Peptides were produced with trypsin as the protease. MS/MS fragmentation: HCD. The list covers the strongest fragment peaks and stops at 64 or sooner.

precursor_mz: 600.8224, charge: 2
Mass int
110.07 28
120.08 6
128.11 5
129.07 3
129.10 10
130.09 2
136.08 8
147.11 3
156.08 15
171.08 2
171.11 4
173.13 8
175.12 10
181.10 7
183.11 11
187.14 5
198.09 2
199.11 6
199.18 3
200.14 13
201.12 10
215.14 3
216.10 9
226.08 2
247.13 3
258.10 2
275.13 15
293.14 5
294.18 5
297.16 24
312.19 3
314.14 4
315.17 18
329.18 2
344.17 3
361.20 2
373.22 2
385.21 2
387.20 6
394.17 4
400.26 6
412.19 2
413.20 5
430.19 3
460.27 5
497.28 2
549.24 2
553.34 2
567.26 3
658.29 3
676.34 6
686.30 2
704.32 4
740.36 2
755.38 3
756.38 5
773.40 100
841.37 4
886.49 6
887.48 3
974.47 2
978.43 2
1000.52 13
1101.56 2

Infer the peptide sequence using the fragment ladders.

The 2+ precursor at m/z 600.8224 corresponds to a neutral mass of 1199.630 Da.

y ladder (C-terminus first), start = water + proton (19.018):
y1 175.12: +156.10 = R
y2 361.20: +186.08 = W
y3 460.27: +99.07 = V
y5 676.34: +216.07 = a gap that may be D + T, or E + S (this step gives no order)
y6 773.40: +97.06 = P
y7 886.49: +113.09 = L/I
y8 1000.52: +114.03 = N
From the last y ion to the whole peptide (MH+): 200.12 = a gap that may be L/I + S, or T + V (this step gives no order)

b ladder (N-terminus first), start = proton (1.007):
b2 201.12: +200.11 = a gap that may be L/I + S, or T + V (this step gives no order)
b3 315.17: +114.05 = N

Together the steps give [gap 200.11]NLP[gap 216.07]VWR, with each open stretch written as its mass. L stands for leucine or isoleucine, which have the same mass.

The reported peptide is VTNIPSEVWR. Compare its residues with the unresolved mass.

Gap 200.11 -> VT (200.116)
Gap 216.07 -> SE (216.075)
Its calculated mass is 1199.630 Da, and the precursor gives 1199.630.

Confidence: 0.99
Explained peaks: y1 +R at 175.12, y2 +W at 361.20, y3 +V at 460.27, y5 +SE at 676.34, y6 +P at 773.40, y6++ at 387.20, y7 +I at 886.49, y8 +N at 1000.52, b2 +VT at 201.12, b3 +N at 315.17, y2-NH3 at 344.17, y6-H2O at 755.38, b2-H2O at 183.11, b3-H2O at 297.16, a2 at 173.13, TN-H2O internal at 198.09, TN internal at 216.10, PSE internal at 314.14, TNI internal at 329.18, PSEV internal at 413.20